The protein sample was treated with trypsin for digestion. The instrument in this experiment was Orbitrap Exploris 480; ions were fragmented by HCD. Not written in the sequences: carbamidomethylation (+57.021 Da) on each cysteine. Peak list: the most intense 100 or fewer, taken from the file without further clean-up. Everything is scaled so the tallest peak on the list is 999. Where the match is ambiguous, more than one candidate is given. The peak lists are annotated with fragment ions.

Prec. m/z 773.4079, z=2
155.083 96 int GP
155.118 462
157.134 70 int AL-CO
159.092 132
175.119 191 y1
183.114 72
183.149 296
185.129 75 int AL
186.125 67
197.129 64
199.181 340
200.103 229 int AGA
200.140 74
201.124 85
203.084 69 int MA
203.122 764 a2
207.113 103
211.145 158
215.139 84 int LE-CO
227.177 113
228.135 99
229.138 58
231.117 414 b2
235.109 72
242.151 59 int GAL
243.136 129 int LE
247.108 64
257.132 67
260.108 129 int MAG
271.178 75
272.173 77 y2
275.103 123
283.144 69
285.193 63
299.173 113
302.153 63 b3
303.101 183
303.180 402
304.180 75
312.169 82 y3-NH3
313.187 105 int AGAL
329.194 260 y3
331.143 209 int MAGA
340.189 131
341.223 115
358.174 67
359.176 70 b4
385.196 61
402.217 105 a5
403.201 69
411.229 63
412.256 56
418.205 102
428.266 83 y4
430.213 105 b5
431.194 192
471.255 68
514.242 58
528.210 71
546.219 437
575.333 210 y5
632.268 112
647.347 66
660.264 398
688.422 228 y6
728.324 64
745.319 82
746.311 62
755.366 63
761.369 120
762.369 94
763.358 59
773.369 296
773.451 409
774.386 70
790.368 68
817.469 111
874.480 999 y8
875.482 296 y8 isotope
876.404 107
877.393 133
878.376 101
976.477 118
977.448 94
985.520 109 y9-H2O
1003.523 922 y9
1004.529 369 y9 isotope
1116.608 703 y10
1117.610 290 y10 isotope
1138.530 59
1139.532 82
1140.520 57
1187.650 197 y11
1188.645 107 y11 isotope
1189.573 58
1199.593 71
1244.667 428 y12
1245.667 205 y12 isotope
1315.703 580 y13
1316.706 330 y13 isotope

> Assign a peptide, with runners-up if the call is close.
VMAGALEGEIFVGPR
Est. probability: 99%